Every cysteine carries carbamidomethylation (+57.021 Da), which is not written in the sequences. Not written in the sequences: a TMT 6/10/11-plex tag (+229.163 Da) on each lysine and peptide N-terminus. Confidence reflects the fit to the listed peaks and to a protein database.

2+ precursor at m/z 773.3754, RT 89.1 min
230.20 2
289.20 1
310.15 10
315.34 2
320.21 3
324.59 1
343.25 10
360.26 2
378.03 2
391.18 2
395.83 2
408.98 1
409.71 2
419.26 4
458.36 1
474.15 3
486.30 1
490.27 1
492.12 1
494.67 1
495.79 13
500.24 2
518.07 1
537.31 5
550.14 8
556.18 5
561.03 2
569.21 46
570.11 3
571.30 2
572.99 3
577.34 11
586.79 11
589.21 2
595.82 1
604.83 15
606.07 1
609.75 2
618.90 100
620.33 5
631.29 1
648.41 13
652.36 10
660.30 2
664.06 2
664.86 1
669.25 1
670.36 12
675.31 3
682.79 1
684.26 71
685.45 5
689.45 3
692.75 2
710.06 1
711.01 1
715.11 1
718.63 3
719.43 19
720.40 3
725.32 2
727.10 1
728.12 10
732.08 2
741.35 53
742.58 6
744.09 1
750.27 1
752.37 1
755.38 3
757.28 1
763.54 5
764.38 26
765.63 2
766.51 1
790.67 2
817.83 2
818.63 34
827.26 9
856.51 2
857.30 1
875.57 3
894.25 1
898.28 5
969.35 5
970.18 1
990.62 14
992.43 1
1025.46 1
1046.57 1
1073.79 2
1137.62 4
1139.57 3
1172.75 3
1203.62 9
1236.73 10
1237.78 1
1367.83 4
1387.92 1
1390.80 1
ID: LPHAAVGDM(ox)VMC
Estimated confidence: very high
Monoisotopic mass: 1544.7352 Da; Intensity explained: 64%; Bonds covered: 10 of 11; Taxon: Paratrimastix pyriformis; Observed mass: 1544.736 Da; Peptide ends: one end was not made by the enzyme; Residues whose order the peaks leave open: P2-H3
Fragment matches: 310.15 y2, 556.18 y4, 728.12 y6, 827.26 y7, 898.28 y8, 969.35 y9, 1203.62 y11, 343.25 b1, 577.34 b3, 648.41 b4, 719.43 b5, 818.63 b6, 875.57 b7, 990.62 b8, 495.79 b8^2, 1137.62 b9, 569.21 b9^2, 1236.73 b10, 618.90 b10^2, 1367.83 b11, 684.26 b11^2, 620.33 a4, 764.38 prec-H2O^2, 720.40 b5+i, 970.18 y9+i, 1237.78 b10+i

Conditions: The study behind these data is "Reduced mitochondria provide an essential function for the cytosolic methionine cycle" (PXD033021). Organism of origin: Paratrimastix pyriformis. The sample: material: cells; tmt channels: differential centrifugation subcellular fractions (LOPIT). enzyme=trypsin. Note that the data were acquired on Orbitrap Fusion with CID fragmentation. Fragment masses are of low resolution, good to about 0.5 m/z.